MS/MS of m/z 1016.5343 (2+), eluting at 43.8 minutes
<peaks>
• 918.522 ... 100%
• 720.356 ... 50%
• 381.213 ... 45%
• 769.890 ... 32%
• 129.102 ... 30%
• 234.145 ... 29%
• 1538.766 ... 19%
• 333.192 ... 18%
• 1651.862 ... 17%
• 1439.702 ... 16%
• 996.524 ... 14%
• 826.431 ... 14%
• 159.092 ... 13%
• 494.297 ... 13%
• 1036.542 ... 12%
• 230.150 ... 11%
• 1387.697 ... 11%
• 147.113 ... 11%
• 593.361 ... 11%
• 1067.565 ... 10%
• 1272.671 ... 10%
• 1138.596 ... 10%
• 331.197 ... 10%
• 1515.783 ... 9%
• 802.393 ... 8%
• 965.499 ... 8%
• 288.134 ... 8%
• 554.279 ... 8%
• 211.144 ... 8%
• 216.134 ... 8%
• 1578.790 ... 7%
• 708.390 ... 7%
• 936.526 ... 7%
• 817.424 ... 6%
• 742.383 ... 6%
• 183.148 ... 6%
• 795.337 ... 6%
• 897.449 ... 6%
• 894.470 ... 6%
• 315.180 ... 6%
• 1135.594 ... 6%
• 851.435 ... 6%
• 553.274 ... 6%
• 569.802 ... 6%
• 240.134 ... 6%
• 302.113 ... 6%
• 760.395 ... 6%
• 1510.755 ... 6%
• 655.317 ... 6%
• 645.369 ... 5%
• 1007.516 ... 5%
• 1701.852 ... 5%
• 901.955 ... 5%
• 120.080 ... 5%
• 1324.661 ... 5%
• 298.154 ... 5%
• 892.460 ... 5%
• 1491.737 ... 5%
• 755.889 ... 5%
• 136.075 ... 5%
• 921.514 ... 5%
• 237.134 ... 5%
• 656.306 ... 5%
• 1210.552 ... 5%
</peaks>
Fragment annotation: 120.080: immonium F, 129.102: y1-H2O+, 147.113: y1+, 159.092: immonium W, 216.134: y2-H2O+, 230.150: b2+, 234.145: y2+, 237.134: int. HV, 288.134: int. TW, 302.113: int. WD, 315.180: int. WK, 331.197: b3+, 381.213: y3+, 494.297: y4+, 569.802: b10++, 593.361: y5+, 645.369: b5+, 708.390: y6+, 720.356: b12++, 742.383: b6-H2O+, 760.395: b6+, 769.890: b13++, 817.424: b14-H2O++, 826.431: b14++, 851.435: y14++, 894.470: y7+, 897.449: b7+, 901.955: y15++, 965.499: y8+, 996.524: b8+, 1007.516: prec-H2O++, 1036.542: y9+, 1067.565: b9+, 1138.596: b10+, 1272.671: y11+, 1324.661: b11+, 1387.697: y12+, 1439.702: b12+, 1515.783: y13+, 1538.766: b13+, 1651.862: b14+, 1701.852: y14+
Best match: TKTWKDHVAAWDVIFSK (very strong)
Mods: none
Molecular formula: C96H142N24O25
Cleavages seen: 15 of 16
Source protein: Cholesterol side-chain cleavage enzyme, mitochondrial (CYP11A1, P05108)
Location: 260-276
Order not fixed by the main ion series: T1-K2

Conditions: This one is from Homo sapiens. Experimental condition: clinical group: histologically normal; time: fetal; material: testis; extract: basic reversed-phase peptide fractionation; method: basic reversed-phase fractionation, LTQ Orbitrap Elite; fraction: 02. Cleaved with trypsin. The fragmentation method was HCD.